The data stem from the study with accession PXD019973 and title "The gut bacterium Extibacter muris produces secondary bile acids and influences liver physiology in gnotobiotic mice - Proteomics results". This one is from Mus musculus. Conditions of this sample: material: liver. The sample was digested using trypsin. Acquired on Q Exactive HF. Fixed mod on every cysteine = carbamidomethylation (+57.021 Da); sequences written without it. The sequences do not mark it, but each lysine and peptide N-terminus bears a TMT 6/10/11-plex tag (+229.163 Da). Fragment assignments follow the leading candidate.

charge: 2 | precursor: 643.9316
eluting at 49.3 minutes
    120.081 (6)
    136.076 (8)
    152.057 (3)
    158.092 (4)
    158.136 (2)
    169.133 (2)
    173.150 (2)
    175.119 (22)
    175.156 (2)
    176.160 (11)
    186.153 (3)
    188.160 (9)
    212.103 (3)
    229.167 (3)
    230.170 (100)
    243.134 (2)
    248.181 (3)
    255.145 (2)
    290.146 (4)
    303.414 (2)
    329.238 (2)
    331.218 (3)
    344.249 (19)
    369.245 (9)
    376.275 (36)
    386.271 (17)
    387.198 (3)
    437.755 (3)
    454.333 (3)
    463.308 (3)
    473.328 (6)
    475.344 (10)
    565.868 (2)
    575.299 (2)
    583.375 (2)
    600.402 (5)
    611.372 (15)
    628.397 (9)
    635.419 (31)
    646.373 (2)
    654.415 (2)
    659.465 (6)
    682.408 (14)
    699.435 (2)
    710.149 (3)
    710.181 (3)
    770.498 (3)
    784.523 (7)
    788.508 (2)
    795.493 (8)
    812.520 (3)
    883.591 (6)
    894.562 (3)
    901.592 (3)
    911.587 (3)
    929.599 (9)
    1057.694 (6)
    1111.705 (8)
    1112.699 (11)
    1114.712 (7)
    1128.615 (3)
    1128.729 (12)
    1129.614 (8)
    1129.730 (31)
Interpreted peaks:
mz,ion
376.28,y1
475.34,y2
659.47,y4
788.51,y5
901.59,y6
386.27,b1
628.40,b3
699.44,b4
812.52,b5
911.59,b6
770.50,y5-H2O
611.37,b3-NH3
682.41,b4-NH3
795.49,b5-NH3
894.56,b6-NH3
600.40,a3
784.52,a5
883.59,a6
635.42,p-NH3(2+)
230.17,intact tag
Peptide: RIEAIVK
Chance of being right: 0.99
Formula: C53[13C]8H109N13[15N]2O14; Bonds covered: 6 of 6; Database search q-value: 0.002